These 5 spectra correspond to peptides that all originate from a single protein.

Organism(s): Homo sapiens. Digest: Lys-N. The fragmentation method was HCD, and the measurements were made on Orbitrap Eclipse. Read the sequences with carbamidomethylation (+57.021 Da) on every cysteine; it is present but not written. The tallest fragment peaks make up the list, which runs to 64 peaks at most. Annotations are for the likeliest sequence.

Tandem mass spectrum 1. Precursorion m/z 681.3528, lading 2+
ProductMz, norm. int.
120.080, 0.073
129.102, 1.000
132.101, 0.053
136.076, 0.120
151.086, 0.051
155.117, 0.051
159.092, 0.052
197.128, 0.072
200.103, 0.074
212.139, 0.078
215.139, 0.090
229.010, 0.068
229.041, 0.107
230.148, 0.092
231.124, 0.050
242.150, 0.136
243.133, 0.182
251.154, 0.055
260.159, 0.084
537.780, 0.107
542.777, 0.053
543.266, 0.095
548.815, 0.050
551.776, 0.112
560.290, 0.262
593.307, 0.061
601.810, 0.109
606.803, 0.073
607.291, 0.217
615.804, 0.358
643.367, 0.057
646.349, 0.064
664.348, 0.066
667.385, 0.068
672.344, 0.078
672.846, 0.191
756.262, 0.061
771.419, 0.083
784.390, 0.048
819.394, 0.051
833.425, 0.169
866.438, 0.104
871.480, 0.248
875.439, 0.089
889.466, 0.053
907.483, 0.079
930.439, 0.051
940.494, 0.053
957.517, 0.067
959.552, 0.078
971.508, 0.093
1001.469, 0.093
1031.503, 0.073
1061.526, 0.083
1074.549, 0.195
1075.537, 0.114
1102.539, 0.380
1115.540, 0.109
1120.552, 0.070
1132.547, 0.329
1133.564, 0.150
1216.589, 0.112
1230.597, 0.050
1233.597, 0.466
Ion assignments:
m/z 132.101: y1
m/z 159.092: imm W
m/z 200.103: AQ internal
m/z 212.139: b2-18
m/z 230.148: b2
m/z 242.150: y2-18
m/z 243.133: y2-17
m/z 260.159: y2
m/z 543.266: b9-17^2
m/z 551.776: b9^2
m/z 606.803: b10-18^2
m/z 607.291: b10-17^2
m/z 615.804: b10^2
m/z 643.367: b5
m/z 672.344: precursor-18^2
m/z 871.480: b7
m/z 875.439: y7
m/z 1031.503: b8
m/z 1061.526: y8
m/z 1074.549: a9
m/z 1102.539: b9
m/z 1132.547: y9
m/z 1230.597: b10
m/z 1233.597: y10
Peptide call: KTAWRLDCAQL, 0.99

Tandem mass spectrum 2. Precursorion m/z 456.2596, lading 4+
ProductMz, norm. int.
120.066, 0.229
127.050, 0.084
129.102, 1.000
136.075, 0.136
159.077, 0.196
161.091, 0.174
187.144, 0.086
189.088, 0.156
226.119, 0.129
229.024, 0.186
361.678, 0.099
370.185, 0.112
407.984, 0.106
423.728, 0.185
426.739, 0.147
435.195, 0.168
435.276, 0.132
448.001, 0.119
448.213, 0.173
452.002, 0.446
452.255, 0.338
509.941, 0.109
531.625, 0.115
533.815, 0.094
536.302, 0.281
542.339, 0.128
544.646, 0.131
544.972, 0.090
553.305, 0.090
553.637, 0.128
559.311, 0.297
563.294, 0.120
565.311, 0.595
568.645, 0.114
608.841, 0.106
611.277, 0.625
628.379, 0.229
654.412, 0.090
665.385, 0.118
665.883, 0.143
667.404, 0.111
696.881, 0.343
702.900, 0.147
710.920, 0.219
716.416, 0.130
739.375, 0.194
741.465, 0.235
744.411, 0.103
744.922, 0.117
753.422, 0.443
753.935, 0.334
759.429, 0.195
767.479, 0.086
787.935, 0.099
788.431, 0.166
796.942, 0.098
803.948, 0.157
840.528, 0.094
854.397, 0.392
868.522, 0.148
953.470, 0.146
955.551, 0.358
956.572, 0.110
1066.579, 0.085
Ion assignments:
m/z 120.066: y1
m/z 136.075: imm Y
m/z 159.077: y2-18
m/z 161.091: ST-28 internal
m/z 189.088: ST internal
m/z 361.678: y6-17^2
m/z 370.185: y6^2
m/z 435.195: YRD internal
m/z 435.276: b8^2
m/z 448.213: y4
m/z 452.002: precursor-17^4
m/z 452.255: precursor-17^4 13C
m/z 533.815: b10-17^2
m/z 536.302: y14^3
m/z 563.294: DKYR internal
m/z 565.311: y15^3
m/z 611.277: y5
m/z 696.881: y12^2
m/z 739.375: y6
m/z 744.411: y13-18^2
m/z 753.422: y13^2
m/z 803.948: y14^2
m/z 854.397: y7
m/z 953.470: y8
Peptide call: KSTLARVIVDKYRDGT, 0.99

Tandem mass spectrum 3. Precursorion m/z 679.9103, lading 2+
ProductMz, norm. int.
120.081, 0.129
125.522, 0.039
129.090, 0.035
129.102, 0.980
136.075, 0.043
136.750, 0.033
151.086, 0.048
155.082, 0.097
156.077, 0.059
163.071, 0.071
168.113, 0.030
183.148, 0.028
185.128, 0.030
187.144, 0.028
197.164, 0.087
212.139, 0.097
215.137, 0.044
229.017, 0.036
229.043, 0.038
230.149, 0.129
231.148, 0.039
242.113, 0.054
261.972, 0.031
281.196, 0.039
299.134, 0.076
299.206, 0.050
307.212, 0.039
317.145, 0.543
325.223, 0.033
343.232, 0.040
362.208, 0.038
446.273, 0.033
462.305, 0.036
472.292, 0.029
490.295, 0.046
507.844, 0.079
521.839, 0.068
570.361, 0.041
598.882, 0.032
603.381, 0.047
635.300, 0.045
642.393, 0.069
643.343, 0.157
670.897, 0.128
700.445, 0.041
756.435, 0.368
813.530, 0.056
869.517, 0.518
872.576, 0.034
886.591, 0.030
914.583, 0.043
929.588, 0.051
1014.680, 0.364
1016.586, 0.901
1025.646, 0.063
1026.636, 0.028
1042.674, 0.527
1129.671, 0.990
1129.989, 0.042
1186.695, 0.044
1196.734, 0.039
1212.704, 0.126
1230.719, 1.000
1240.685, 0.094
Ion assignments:
m/z 120.081: imm F
m/z 155.082: PG internal
m/z 163.071: y2
m/z 187.144: TL-28 internal
m/z 212.139: b2-18
m/z 215.137: TL internal
m/z 230.149: b2
m/z 242.113: PGS internal
m/z 299.134: y4-18
m/z 317.145: y4
m/z 325.223: b3-18
m/z 343.232: b3
m/z 362.208: TLF internal
m/z 462.305: a4
m/z 472.292: b4-18
m/z 490.295: b4
m/z 521.839: b9^2
m/z 570.361: b10^2
m/z 598.882: b11^2
m/z 603.381: b5
m/z 642.393: b12^2
m/z 643.343: y7
m/z 670.897: precursor-18^2
m/z 756.435: y8
m/z 869.517: y9
m/z 872.576: b7
m/z 929.588: b8
m/z 1014.680: a9
m/z 1016.586: y10
m/z 1025.646: b9-17
m/z 1042.674: b9
m/z 1129.671: y11
m/z 1196.734: b11
m/z 1212.704: y12-18
m/z 1230.719: y12
Peptide call: KTLFILRGLPGSG, 0.99

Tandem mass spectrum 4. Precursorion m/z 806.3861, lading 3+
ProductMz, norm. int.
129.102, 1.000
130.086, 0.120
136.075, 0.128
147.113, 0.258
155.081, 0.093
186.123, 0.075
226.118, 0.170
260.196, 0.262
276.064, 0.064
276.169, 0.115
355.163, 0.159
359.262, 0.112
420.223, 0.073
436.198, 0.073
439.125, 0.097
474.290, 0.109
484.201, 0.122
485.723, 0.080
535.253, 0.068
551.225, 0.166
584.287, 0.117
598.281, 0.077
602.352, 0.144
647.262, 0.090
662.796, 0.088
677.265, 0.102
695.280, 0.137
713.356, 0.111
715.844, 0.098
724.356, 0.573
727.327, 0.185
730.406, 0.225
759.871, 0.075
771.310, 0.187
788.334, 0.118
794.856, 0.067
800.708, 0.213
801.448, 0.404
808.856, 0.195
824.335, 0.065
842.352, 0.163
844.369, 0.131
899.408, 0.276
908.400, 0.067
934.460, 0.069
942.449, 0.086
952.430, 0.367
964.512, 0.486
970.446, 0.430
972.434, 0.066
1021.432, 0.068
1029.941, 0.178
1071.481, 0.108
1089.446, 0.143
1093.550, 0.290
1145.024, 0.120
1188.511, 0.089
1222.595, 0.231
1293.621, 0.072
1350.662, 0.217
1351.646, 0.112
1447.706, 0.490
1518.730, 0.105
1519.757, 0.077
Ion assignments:
m/z 129.102: y1-18
m/z 130.086: y1-17
m/z 136.075: imm Y
m/z 147.113: y1
m/z 155.081: PG internal
m/z 186.123: GK internal
m/z 226.118: APG internal
m/z 260.196: y2
m/z 276.064: CD internal
m/z 276.169: b2
m/z 355.163: PGAE internal
m/z 359.262: y3
m/z 420.223: YGKA internal
m/z 436.198: b3
m/z 439.125: CDY internal
m/z 474.290: y4
m/z 484.201: PGAEE internal
m/z 485.723: b8^2
m/z 551.225: b4
m/z 598.281: b11^2
m/z 602.352: y5
m/z 647.262: PGAEEY internal
m/z 662.796: b12^2
m/z 715.844: y13-17^2
m/z 724.356: y13^2
m/z 727.327: b13^2
m/z 730.406: y6
m/z 759.871: y14^2
m/z 771.310: b6
m/z 800.708: precursor-17^3
m/z 801.448: y7
m/z 808.856: b14^2
m/z 844.369: b15^2
m/z 899.408: b7
m/z 908.400: b16^2
m/z 942.449: a8
m/z 952.430: b8-18
m/z 964.512: y8
m/z 970.446: b8
m/z 972.434: b17^2
m/z 1021.432: b18-17^2
m/z 1029.941: b18^2
m/z 1071.481: y19^2
m/z 1093.550: y9
m/z 1145.024: y20^2
m/z 1222.595: y10
m/z 1293.621: y11
m/z 1350.662: y12
m/z 1447.706: y13
m/z 1518.730: y14
Peptide call: KFCDYGKAPGAEEYAQQDVLK, 0.99

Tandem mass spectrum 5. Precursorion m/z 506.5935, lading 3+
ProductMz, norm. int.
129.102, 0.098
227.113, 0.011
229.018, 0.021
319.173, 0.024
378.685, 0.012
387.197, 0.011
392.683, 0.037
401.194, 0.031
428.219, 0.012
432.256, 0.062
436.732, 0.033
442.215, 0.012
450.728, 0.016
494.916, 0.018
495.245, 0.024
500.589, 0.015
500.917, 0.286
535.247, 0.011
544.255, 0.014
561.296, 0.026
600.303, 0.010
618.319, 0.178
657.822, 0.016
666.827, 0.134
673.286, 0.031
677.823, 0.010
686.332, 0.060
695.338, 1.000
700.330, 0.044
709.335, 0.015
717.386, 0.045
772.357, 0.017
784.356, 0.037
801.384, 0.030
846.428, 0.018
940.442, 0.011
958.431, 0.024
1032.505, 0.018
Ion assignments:
m/z 319.173: y3
m/z 392.683: b8-17^2
m/z 401.194: b8^2
m/z 432.256: y4
m/z 442.215: b9-17^2
m/z 450.728: b9^2
m/z 500.589: precursor-18^3
m/z 500.917: precursor-17^3
m/z 535.247: b11-17^2
m/z 561.296: y5
m/z 600.303: b12^2
m/z 618.319: y6
m/z 657.822: y13-18^2
m/z 666.827: y13^2
m/z 686.332: y14-18^2
m/z 695.338: y14^2
m/z 717.386: y7
m/z 784.356: b8-17
m/z 801.384: b8
m/z 846.428: y8
m/z 940.442: b10-17
Peptide call: KGGSRGEEVGELSRG, 0.99

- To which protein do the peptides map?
  2',3'-cyclic-nucleotide 3'-phosphodiesterase (CNP, P09543).

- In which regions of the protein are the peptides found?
  KTLFILRGLPGSG (50-62), KSTLARVIVDKYRDGT (63-78), KTAWRLDCAQL (151-161), KFCDYGKAPGAEEYAQQDVLK (255-275), KGGSRGEEVGELSRG (356-370).

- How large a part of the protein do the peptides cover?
  The coverage comes to 76 of 421 residues, or 18%.